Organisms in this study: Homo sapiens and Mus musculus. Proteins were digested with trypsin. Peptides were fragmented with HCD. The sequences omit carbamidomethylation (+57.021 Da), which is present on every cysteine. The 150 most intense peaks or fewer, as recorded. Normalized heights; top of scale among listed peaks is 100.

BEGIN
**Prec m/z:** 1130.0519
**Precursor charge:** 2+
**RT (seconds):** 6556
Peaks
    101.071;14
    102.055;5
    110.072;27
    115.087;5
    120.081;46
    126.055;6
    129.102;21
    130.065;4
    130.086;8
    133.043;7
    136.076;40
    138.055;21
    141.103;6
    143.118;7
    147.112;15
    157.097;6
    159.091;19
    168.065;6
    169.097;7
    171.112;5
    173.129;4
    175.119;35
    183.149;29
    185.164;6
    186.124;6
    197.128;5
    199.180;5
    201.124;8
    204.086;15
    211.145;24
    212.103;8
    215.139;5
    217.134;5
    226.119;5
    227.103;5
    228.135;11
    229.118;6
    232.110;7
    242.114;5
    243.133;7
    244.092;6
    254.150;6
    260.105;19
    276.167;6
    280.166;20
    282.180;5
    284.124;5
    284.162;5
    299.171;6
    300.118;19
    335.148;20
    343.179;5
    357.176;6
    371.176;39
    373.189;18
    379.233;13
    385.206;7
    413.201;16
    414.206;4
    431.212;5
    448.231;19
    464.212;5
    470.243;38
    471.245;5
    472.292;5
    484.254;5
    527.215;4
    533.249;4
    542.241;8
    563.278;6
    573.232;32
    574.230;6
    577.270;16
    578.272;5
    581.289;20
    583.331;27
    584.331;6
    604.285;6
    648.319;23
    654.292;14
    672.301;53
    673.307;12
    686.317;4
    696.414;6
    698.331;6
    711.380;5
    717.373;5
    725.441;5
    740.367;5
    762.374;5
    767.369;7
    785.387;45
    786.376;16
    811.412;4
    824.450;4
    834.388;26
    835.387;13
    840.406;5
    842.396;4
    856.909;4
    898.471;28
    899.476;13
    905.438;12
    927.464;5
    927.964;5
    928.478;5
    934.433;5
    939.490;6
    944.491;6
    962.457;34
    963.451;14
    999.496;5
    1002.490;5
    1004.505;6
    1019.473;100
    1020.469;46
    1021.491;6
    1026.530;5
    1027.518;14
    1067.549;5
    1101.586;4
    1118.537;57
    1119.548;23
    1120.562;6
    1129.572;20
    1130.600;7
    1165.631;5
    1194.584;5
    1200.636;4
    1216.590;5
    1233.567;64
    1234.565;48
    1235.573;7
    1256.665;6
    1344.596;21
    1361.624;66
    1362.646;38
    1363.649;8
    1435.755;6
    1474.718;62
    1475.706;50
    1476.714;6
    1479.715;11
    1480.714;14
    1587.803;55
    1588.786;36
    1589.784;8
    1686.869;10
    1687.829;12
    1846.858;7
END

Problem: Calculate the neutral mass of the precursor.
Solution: 2258.089 Da. Working: subtract the proton mass 1.00728 from the m/z, then multiply by 2.

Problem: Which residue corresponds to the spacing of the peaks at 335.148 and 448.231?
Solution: Delta = 113.083; match: leucine or isoleucine (L/I) (residue mass 113.084).

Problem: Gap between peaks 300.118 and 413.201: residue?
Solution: Gap of 113.083 observed, consistent with residue mass 113.084 for leucine or isoleucine (L/I).

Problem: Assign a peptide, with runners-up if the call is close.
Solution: SDPLCVLLQDVGGAWAELCR
P(correct): 99%
Also possible: none in contention

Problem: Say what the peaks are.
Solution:
* 101.071 = Imm-Q
* 102.055 = Imm-E
* 129.102 = internal-VG-CO
* 133.043 = Imm-C(cam)
* 157.097 = internal-VG
* 159.091 = Imm-W
* 175.119 = y1
* 183.149 = internal-PL-CO
* 211.145 = internal-PL
* 215.139 = internal-EL-CO
* 232.110 = internal-CV-CO
* 243.133 = internal-EL
* 244.092 = internal-QD
* 260.105 = internal-CV
* 300.118 = b3
* 335.148 = y2
* 357.176 = internal-LQD
* 371.176 = internal-PLC
* 373.189 = internal-LCV
* 385.206 = a4
* 413.201 = b4
* 414.206 = b4 iso1
* 431.212 = y3-NH3
* 448.231 = y3
* 470.243 = internal-PLCV
* 471.245 = internal-PLCV iso1
* 573.232 = b5
* 574.230 = b5 iso1
* 577.270 = y4
* 578.272 = y4 iso1
* 583.331 = internal-PLCVL
* 584.331 = internal-PLCVL iso1
* 648.319 = y5
* 654.292 = b6-H2O
* 672.301 = b6
* 673.307 = b6 iso1
* 696.414 = internal-PLCVLL
* 767.369 = b7-H2O
* 785.387 = b7
* 834.388 = y6
* 835.387 = y6 iso1
* 898.471 = b8
* 899.476 = b8 iso1
* 905.438 = y7
* 962.457 = y8
* 1019.473 = y9
* 1020.469 = y9 iso1
* 1026.530 = b9
* 1118.537 = y10
* 1119.548 = y10 iso1
* 1233.567 = y11
* 1234.565 = y11 iso1
* 1235.573 = y11 iso2
* 1344.596 = y12-NH3
* 1361.624 = y12
* 1474.718 = y13
* 1587.803 = y14
* 1686.869 = y15
* 1846.858 = y16

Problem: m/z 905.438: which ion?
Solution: The peak at m/z 905.438 comes from y7, that is, the last 7 residues (AWAELCR), charge 1+.

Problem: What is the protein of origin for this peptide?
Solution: Copine-1 (Cpne1, Q8C166, Mus musculus), residues 26 to 45.